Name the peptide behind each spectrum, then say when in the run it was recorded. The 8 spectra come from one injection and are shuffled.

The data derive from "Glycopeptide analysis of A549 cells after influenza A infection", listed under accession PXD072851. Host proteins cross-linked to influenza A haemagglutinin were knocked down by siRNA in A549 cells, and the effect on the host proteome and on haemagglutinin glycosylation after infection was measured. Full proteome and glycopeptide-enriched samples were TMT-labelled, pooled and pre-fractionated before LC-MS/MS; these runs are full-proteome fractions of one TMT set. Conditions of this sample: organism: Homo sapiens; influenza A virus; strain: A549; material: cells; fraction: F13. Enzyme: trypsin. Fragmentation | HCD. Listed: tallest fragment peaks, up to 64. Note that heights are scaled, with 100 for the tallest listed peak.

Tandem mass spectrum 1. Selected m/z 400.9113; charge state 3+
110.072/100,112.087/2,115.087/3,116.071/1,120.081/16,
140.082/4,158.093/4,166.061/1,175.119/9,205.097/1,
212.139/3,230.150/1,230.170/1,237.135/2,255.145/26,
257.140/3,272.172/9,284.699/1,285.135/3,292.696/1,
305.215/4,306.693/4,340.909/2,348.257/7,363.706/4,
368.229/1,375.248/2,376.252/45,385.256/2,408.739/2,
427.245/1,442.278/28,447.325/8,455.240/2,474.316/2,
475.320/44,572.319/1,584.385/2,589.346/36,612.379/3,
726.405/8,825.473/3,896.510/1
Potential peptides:
1) [TMTpro]-AVHFGLPR 99%
Peak labels:
110.072  immonium H
112.087  immonium R-NH3
120.081  immonium F
158.093  y1-NH3+
175.119  y1+
205.097  int(FG)
237.135  int(VH)
255.145  y2-NH3+
257.140  int(HF-CO)
272.172  y2+
285.135  int(HF)
305.215  tag ion
306.693  b3++
348.257  a1+
363.706  y6++
368.229  y3-NH3+
376.252  b1+
385.256  y3+
408.739  b5++
442.278  y4+
447.325  a2+
455.240  int(HFGL)
475.320  b2+
572.319  y5-NH3+
584.385  a3+
589.346  y5+
612.379  b3+
726.405  y6+
825.473  y7+
Retention time: 52.9 min

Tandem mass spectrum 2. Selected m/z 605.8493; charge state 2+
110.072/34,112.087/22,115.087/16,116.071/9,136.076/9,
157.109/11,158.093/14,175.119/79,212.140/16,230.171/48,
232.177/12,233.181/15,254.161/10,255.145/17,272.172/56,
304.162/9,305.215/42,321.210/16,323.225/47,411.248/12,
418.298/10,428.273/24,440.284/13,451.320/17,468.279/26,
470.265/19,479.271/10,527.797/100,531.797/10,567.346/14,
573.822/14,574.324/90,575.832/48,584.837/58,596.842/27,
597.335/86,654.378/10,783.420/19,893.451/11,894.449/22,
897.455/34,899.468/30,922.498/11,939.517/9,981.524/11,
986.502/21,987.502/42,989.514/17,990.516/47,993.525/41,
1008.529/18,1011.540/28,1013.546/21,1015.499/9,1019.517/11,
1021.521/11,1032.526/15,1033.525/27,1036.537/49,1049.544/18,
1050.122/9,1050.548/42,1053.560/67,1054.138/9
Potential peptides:
1) [TMTpro]-YVSERPR 99%
Peak labels:
112.087  immonium R-NH3
136.076  immonium Y
157.109  y1-H2O+
158.093  y1-NH3+
175.119  y1+
254.161  y2-H2O+
255.145  y2-NH3+
272.172  y2+
305.215  tag ion
411.248  y3-NH3+
428.273  y3+
440.284  a1+
468.279  b1+
470.265  b5++
567.346  b2+
596.842  precursor-H2O++
597.335  precursor-NH3++
654.378  b3+
783.420  b4+
922.498  b5-NH3+
939.517  b5+
Retention time: 18.9 min

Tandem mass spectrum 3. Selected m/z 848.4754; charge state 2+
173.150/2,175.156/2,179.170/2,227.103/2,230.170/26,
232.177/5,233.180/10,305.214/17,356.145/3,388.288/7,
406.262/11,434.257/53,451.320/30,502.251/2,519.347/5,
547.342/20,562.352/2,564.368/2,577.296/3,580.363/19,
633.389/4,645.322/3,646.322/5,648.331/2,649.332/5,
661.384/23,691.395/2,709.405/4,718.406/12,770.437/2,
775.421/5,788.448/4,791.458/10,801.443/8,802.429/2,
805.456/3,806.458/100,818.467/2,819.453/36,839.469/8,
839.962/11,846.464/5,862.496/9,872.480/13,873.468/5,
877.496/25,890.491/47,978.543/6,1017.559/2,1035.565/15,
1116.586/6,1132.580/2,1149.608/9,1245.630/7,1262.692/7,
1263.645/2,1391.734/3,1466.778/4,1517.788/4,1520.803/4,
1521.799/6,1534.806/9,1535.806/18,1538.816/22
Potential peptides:
1) [TMTpro]-ELNGTAPEEK[TMTpro] 99%
Peak labels:
227.103  int(PE)
305.214  tag ion
356.145  int(PEE)
406.262  a1+
434.257  b1+
451.320  y1+
519.347  a2+
547.342  b2+
562.352  y2-H2O+
580.363  y2+
633.389  a3+
661.384  b3+
691.395  y3-H2O+
709.405  y3+
718.406  b4+
788.448  y4-H2O+
791.458  a5+
801.443  b5-H2O+
802.429  b5-NH3+
806.458  y4+
819.453  b5+
839.469  precursor-H2O++
839.962  precursor-NH3++
862.496  a6+
872.480  b6-H2O+
873.468  b6-NH3+
877.496  y5+
890.491  b6+
978.543  y6+
1017.559  y7-H2O+
1035.565  y7+
1116.586  b8+
1132.580  y8-NH3+
1149.608  y8+
1245.630  b9+
1262.692  y9+
Retention time: 37.0 min

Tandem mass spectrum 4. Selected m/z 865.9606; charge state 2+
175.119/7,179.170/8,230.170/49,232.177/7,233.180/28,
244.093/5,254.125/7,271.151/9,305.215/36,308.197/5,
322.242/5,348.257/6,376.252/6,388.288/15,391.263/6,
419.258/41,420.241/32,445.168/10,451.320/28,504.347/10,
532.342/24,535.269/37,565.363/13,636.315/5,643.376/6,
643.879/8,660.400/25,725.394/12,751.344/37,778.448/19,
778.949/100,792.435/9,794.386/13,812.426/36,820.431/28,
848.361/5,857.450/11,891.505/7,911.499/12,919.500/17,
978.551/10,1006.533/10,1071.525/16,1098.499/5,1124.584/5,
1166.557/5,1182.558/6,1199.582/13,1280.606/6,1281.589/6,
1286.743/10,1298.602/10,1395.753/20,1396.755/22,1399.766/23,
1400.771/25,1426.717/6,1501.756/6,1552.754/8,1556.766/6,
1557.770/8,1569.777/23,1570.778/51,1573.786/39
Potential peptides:
1) [TMTpro]-NIQC[Carbamidomethyl]VSC[Carbamidomethyl]NK[TMTpro] 99%
Peak labels:
305.215  tag ion
391.263  a1+
419.258  b1+
451.320  y1+
504.347  a2+
532.342  b2+
565.363  y2+
643.376  b3-NH3+
660.400  b3+
725.394  y3+
792.435  a4+
812.426  y4+
820.431  b4+
857.450  precursor-NH3++
891.505  a5+
911.499  y5+
919.500  b5+
1006.533  b6+
1071.525  y6+
1166.557  b7+
1182.558  y7-NH3+
1199.582  y7+
1280.606  b8+
Retention time: 36.5 min

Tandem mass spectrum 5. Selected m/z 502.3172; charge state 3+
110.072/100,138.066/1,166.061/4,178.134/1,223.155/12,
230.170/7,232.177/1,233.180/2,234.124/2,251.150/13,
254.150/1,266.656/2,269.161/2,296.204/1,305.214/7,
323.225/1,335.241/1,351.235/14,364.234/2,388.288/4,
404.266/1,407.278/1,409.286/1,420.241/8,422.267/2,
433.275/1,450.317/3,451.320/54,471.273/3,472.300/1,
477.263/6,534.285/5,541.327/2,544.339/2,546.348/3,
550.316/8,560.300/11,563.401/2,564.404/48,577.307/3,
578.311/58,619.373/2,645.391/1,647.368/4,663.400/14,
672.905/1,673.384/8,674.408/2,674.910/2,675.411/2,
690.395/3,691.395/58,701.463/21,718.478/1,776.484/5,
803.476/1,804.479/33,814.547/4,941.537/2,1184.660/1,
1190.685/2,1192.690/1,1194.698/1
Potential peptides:
1) [TMTpro]-DGTIIHLK[TMTpro] 99%
Peak labels:
110.072  immonium H
223.155  int(IH-CO)
251.150  int(IH)
305.214  tag ion
351.235  y3++
364.234  int(IIH)
420.241  b1+
451.320  y1+
471.273  b6++
477.263  b2+
550.316  a3+
560.300  b3-H2O+
564.404  y2+
578.311  b3+
663.400  a4+
673.384  b4-H2O+
691.395  b4+
701.463  y3+
776.484  a5+
804.479  b5+
814.547  y4+
941.537  b6+
Retention time: 60.3 min

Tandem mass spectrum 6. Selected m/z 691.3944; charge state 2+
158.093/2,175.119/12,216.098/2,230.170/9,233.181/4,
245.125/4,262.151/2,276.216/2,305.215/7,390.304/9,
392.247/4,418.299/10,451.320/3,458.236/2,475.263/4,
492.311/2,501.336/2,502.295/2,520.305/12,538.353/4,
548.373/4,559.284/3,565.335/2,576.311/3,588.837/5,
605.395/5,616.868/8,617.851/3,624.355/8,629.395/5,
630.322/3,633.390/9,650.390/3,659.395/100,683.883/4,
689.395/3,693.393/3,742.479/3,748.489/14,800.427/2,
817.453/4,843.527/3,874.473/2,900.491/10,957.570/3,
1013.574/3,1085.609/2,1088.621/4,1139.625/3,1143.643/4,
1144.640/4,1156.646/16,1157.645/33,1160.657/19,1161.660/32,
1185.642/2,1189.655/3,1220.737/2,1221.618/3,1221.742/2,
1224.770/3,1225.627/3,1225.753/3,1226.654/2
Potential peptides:
1) [TMTpro]-LM[Oxidation]QLTNVSR 99%
Peak labels:
158.093  y1-NH3+
175.119  y1+
245.125  y2-NH3+
262.151  y2+
305.215  tag ion
390.304  a1+
418.299  b1+
458.236  y4-NH3+
475.263  y4+
501.336  b2-CH4SO+
559.284  y5-NH3+
565.335  b2+
576.311  y5+
629.395  b3-CH4SO+
659.395  precursor-CH4SO++
689.395  y6+
693.393  b3+
742.479  b4-CH4SO+
800.427  y7-NH3+
817.453  y7+
843.527  b5-CH4SO+
900.491  y8-CH4SO+
957.570  b6-CH4SO+
1189.655  b8-H2O+
Retention time: 51.9 min

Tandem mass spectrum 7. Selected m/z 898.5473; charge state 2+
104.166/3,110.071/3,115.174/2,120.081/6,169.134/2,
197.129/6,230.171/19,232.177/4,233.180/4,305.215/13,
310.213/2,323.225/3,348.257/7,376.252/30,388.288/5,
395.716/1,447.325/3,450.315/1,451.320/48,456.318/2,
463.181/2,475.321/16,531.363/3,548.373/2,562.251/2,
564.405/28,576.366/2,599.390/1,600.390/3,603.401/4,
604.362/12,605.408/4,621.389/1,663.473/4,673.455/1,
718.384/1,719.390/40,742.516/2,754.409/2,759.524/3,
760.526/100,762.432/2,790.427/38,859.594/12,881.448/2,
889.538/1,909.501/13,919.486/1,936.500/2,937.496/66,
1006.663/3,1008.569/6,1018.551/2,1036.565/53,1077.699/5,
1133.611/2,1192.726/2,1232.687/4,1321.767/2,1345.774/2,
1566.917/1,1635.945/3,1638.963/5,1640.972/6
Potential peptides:
1) [TMTpro]-AVEDAFVPVIK[TMTpro] 99%
Peak labels:
120.081  immonium F
169.134  int(VP-CO)
197.129  int(VP)
305.215  tag ion
310.213  int(PVI)
348.257  a1+
376.252  b1+
447.325  a2+
451.320  y1+
463.181  int(EDAF)
475.321  b2+
564.405  y2+
576.366  a3+
604.362  b3+
663.473  y3+
719.390  b4+
742.516  y4-H2O+
760.526  y4+
762.432  a5+
790.427  b5+
859.594  y5+
889.538  precursor-H2O++
909.501  a6+
919.486  b6-H2O+
937.496  b6+
1006.663  y6+
1008.569  a7+
1018.551  b7-H2O+
1036.565  b7+
1077.699  y7+
1133.611  b8+
1192.726  y8+
1232.687  b9+
1321.767  y9+
1345.774  b10+
Retention time: 98.8 min

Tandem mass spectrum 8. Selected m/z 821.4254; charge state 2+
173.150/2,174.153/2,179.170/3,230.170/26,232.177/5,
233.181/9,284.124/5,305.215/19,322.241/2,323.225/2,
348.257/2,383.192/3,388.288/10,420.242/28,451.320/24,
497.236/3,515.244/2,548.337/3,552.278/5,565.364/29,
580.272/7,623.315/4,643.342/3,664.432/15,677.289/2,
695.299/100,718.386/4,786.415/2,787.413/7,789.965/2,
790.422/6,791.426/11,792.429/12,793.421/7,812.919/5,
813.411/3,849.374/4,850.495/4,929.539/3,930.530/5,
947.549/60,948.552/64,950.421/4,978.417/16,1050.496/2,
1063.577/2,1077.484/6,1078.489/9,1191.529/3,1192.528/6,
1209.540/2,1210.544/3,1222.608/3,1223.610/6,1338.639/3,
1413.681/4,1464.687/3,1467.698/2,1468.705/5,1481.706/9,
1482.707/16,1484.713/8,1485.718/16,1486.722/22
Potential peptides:
1) [TMTpro]-DC[Carbamidomethyl]DPGEVNK[TMTpro] 99%
Peak labels:
284.124  int(PGE)
305.215  tag ion
383.192  int(PGEV)
420.242  b1+
451.320  y1+
497.236  int(PGEVN)
548.337  y2-NH3+
552.278  a2+
565.364  y2+
580.272  b2+
664.432  y3+
677.289  b3-H2O+
695.299  b3+
849.374  b5+
850.495  y5+
929.539  y6-H2O+
930.530  y6-NH3+
947.549  y6+
948.552  y6+ isotope
950.421  a6+
978.417  b6+
1077.484  b7+
1191.529  b8+
1222.608  y8+
Retention time: 27.1 min